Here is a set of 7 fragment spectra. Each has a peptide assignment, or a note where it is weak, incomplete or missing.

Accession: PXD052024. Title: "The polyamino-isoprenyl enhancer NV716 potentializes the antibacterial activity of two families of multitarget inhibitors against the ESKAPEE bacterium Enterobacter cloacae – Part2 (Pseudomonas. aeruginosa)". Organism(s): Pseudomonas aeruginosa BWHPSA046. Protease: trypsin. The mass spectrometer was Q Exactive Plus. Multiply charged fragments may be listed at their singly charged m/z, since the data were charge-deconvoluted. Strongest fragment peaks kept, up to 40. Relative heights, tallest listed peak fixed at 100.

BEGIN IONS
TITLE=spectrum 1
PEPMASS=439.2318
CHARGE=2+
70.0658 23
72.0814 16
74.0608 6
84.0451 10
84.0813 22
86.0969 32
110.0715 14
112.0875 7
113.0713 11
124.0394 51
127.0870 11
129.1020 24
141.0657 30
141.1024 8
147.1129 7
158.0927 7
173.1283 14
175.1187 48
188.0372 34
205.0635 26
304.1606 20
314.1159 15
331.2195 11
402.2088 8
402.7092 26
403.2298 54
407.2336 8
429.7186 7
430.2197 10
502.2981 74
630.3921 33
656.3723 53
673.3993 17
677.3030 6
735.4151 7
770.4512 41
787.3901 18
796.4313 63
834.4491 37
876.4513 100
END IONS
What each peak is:
m/z 72.0814: imm. V
m/z 84.0451: imm. E-H2O
m/z 112.0875: imm. R-NH3
m/z 141.0657: b2-CH4SO+
m/z 158.0927: y1-NH3+
m/z 175.1187: y1+
m/z 205.0635: b2+
m/z 304.1606: y2+
m/z 402.2088: y6-NH3++
m/z 403.2298: y3+
m/z 407.2336: parent-CH4SO++
m/z 502.2981: y4+
m/z 656.3723: y5-NH3+
m/z 673.3993: y5+
Top candidate: GM[+15.9949]K[+43.0058]VVER, very likely, 90%

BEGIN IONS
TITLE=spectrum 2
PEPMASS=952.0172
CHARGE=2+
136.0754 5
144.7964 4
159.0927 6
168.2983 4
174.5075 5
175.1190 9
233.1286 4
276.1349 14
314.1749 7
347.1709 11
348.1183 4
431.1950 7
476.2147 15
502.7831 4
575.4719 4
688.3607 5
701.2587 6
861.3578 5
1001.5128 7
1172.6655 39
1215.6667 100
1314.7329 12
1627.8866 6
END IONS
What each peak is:
m/z 175.1190: y1+
m/z 276.1349: b2+
m/z 347.1709: b3+
m/z 476.2147: b4+
m/z 688.3607: b6+
m/z 1215.6667: y11+
m/z 1314.7329: y12+
m/z 1627.8866: y15+
Top candidate: FQAEIVPLTVTAGK[+43.0058]TER, long shot, 35%

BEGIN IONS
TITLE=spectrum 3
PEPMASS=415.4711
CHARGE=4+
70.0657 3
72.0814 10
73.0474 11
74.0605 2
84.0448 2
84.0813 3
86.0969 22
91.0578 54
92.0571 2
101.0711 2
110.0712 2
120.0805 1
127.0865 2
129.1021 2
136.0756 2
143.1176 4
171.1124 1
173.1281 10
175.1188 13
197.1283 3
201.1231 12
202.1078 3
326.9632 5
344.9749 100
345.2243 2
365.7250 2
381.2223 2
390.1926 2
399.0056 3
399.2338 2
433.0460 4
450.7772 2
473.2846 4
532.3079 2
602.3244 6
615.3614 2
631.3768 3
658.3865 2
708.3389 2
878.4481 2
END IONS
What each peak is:
m/z 72.0814: imm. V
m/z 84.0448: imm. E-H2O
m/z 86.0969: imm. L/I
m/z 110.0712: imm. H
m/z 136.0756: imm. Y
m/z 143.1176: a1+
m/z 171.1124: b1+
m/z 175.1188: y1+
m/z 390.1926: b6++
m/z 708.3389: b5+
m/z 878.4481: b7+
Top candidate: [+57.0215]-LRDEHAVYLVSSGR, long shot, 25%; LRDEH[+57.0215]AVYLVSSGR, long shot, 10%
Same sequence; the site is what is uncertain.

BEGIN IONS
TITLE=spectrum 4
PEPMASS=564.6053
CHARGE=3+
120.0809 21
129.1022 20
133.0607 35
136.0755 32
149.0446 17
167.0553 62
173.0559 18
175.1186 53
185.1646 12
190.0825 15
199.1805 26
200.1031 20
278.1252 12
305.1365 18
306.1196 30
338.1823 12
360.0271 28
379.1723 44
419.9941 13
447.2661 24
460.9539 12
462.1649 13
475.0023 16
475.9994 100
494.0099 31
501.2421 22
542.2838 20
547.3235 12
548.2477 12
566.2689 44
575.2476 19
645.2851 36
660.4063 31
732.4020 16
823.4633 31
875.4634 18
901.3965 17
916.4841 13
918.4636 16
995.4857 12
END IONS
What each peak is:
m/z 175.1186: y1+
m/z 447.2661: y3+
m/z 462.1649: b4+
m/z 575.2476: b5+
m/z 732.4020: y6+
m/z 918.4636: y8+
Top candidate: AM[+15.9949]QDIAQGEGDLTK[+43.0058]R, toss-up, 40%

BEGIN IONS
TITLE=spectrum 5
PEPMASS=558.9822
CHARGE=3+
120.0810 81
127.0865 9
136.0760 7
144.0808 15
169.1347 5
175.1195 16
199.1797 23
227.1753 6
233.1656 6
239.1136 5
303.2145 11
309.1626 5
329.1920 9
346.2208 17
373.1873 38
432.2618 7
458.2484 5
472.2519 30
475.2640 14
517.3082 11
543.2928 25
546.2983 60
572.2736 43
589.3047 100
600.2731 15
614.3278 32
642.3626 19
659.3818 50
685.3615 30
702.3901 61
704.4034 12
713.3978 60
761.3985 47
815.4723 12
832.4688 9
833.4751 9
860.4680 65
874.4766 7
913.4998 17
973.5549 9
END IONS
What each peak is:
m/z 120.0810: imm. F
m/z 169.1347: a2+
m/z 175.1195: y1+
m/z 199.1797: internal-LL-CO
m/z 227.1753: internal-LL
m/z 329.1920: y2-NH3+
m/z 346.2208: y2+
m/z 373.1873: internal-PFQ
m/z 472.2519: b4+
m/z 475.2640: y3+
m/z 543.2928: internal-PFQVA
m/z 572.2736: y4-NH3+
m/z 589.3047: y4+
m/z 614.3278: internal-PFQVAA
m/z 642.3626: b6+
m/z 685.3615: y5-NH3+
m/z 702.3901: y5+
m/z 713.3978: b7+
m/z 815.4723: y6+
m/z 832.4688: a8+
m/z 860.4680: b8+
m/z 973.5549: b9+
Top candidate: VPFQVAAFLLNEK[+43.0058]R, very likely, 90%

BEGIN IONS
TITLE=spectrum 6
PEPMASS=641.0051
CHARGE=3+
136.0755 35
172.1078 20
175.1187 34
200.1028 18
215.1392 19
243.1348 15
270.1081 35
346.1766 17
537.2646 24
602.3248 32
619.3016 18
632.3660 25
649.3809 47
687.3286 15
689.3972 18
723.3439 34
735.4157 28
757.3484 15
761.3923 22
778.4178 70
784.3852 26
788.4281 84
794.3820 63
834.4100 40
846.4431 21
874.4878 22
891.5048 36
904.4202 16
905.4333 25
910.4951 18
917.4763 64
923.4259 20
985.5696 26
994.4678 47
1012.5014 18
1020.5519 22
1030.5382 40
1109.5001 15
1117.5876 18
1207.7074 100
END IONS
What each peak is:
m/z 175.1187: y1+
m/z 649.3809: y5+
m/z 761.3923: y6-NH3+
m/z 778.4178: y6+
m/z 784.3852: b7-H2O+
m/z 874.4878: y7-NH3+
m/z 891.5048: y7+
m/z 1012.5014: b9-H2O+
m/z 1020.5519: y8+
Top candidate: ETITKDNVEIEGK[+43.0058]FVR, toss-up, 40%

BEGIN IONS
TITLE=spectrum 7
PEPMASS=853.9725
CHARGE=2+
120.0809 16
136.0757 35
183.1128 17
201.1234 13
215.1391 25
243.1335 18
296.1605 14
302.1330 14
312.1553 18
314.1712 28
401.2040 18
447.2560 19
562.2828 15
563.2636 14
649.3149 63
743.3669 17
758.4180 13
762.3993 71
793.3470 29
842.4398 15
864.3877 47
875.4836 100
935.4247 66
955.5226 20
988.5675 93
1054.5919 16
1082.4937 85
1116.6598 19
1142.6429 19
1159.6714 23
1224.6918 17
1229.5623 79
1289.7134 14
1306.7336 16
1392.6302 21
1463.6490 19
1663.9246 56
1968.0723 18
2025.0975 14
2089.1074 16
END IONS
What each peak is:
m/z 120.0809: imm. F
m/z 183.1128: b2-H2O+
m/z 201.1234: b2+
m/z 302.1330: internal-TEA
m/z 312.1553: b3-H2O+
m/z 401.2040: b4+
m/z 447.2560: y4+
m/z 562.2828: y5+
m/z 649.3149: y6+
m/z 762.3993: y7+
m/z 875.4836: y8+
m/z 988.5675: y9+
m/z 1142.6429: y10-NH3+
m/z 1159.6714: y10+
m/z 1289.7134: y11-NH3+
m/z 1306.7336: y11+
Top candidate: VTEAFK[+43.0058]IILSDSNVK, very likely, 90%